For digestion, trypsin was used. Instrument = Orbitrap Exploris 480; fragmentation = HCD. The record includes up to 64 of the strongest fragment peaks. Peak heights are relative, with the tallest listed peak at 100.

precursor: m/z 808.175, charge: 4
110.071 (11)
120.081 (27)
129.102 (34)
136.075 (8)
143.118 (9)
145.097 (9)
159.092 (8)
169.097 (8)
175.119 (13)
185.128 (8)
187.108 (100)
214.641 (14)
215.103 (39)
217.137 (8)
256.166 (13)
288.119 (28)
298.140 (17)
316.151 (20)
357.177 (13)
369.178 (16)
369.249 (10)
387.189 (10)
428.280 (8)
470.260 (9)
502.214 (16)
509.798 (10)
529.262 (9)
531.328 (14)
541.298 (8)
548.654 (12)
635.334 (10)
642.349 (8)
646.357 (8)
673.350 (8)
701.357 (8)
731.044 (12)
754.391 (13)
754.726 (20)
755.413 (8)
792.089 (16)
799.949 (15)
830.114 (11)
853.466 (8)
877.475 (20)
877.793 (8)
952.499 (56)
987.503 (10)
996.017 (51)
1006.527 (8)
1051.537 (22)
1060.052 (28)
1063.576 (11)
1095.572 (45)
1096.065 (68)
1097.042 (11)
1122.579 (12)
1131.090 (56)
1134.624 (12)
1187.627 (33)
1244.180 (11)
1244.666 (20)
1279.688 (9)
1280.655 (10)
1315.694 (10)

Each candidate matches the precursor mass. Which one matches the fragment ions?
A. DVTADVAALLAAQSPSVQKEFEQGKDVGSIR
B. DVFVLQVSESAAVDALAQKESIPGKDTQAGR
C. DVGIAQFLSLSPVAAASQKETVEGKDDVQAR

A.

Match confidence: near certain, 99%
Identified fragments:
mz,ion
120.081,imm F
175.119,y(1)
185.128,int(AL)
187.108,a(2)
215.103,b(2)
256.166,int(AAL)
288.119,int(TAD)
298.140,b(3)-H2O
316.151,b(3)
357.177,int(ADVA)
369.178,b(4)-H2O
369.249,int(AALL)
387.189,b(4)
502.214,b(5)
531.328,y(5)
635.334,y(17)+++
646.357,y(6)
754.391,y(21)+++
754.726,y(21)+++ iso1
792.089,y(22)+++
853.466,y(24)+++
952.499,y(17)++
987.503,y(18)-NH3++
996.017,y(18)++
1051.537,y(19)-NH3++
1060.052,y(19)++
1095.572,y(20)++
1096.065,y(20)++ iso1
1122.579,y(21)-NH3++
1131.090,y(21)++
1187.627,y(22)++
1244.180,y(23)++
1279.688,y(24)++